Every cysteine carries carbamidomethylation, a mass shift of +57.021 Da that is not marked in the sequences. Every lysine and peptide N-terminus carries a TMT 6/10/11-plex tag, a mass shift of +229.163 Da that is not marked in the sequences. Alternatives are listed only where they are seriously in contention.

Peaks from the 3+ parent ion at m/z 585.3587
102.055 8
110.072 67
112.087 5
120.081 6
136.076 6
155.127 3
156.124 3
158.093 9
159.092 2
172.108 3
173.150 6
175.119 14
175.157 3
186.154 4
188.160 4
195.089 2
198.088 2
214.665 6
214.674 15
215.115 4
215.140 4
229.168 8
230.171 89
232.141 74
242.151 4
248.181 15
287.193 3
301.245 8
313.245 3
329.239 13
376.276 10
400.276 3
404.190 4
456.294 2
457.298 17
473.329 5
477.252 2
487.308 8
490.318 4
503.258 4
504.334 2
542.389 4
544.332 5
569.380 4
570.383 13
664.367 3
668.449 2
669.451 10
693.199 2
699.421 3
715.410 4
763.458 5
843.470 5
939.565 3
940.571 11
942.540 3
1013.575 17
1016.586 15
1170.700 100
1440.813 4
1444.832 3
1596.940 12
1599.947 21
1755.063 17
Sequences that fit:
1) GLGKYICQK [fairly confident, 90%]
Modifications: only the fixed ones | Elemental formula: C71[13C]12H139N16[15N]3O19S | Theoretical neutral mass: 1753.0529 Da | Error: +0.8 ppm | Share of listed intensity explained: 20% | Backbone bonds with an ion: 6 of 8 | Order not shown by the fragments: K4-I6
Identified fragments: y_1 = 376.276, y_2 = 504.334, y_3 = 664.367, b_1 = 287.193, b_2 = 400.276, b_3 = 457.298, y_2-NH3 = 487.308, Imm-Y = 136.076, intact tag = 230.171

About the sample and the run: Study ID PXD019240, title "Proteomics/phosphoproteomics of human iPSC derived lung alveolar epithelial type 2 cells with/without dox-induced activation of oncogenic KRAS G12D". Sample origin: Homo sapiens. Experimental condition: strain: iPSC line with NKX2-1 GFP and SFTPC tdTomato reporters; material: iPSC-derived alveolar epithelial type 2 cells; genotype: doxycycline-inducible KRAS G12D in AAVS1; extract: whole proteome; tmt mix: doxycycline vs vehicle. Protein cleavage by trypsin. The mass spectrometer used for acquisition was Q Exactive HF-X. Where isotope peaks gave a fragment's charge, it was converted to its singly charged m/z.